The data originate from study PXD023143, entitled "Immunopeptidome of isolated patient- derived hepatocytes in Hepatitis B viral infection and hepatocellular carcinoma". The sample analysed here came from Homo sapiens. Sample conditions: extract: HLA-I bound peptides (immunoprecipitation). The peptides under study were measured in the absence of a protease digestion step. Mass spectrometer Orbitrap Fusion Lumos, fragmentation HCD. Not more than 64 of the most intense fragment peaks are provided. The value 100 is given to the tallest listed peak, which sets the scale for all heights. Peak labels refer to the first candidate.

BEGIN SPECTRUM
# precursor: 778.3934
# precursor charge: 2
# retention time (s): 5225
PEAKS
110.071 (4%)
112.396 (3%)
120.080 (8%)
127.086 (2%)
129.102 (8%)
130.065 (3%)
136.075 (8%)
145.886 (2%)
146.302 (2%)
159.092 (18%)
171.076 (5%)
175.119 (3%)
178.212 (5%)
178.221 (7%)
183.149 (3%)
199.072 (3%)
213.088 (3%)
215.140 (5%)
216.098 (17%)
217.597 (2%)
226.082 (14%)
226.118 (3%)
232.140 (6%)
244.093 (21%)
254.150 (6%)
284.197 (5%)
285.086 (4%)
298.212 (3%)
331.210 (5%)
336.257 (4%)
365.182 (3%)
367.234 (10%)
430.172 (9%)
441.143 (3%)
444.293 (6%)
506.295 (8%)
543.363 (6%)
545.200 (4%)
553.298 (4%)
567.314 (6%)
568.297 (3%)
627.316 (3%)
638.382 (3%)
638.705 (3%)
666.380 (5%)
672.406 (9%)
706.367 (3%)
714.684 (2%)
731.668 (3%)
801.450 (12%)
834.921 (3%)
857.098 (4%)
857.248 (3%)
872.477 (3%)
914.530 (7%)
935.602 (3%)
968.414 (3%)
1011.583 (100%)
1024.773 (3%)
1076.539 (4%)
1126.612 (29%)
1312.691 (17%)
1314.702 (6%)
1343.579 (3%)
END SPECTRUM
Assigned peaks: 159.092: imm. W, 175.119: y(1), 213.088: int(DP), 216.098: a(2), 226.082: b(2)-H2O, 232.140: y(2), 244.093: b(2), 331.210: y(3), 430.172: b(3), 444.293: y(4), 506.295: y(9)++, 543.363: y(5), 545.200: b(4), 568.297: int(PLEEV), 672.406: y(6), 801.450: y(7), 914.530: y(8), 1011.583: y(9), 1126.612: y(10), 1312.691: y(11)
Best candidate: NEWDPLEEVIVGR
Est. probability: 99%
Calculated mass: 1554.7678 Da
Precursor error: +2.8 ppm
Share of listed intensity explained: 62%
Bonds covered: 11 of 12
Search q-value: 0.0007
Source protein: Glycine amidinotransferase, mitochondrial (GATM, P50440)
Protein positions: 70-82
Taxon: Homo sapiens
Measured neutral mass: 1554.772 Da
Order not fixed by the main ion series: N1-E2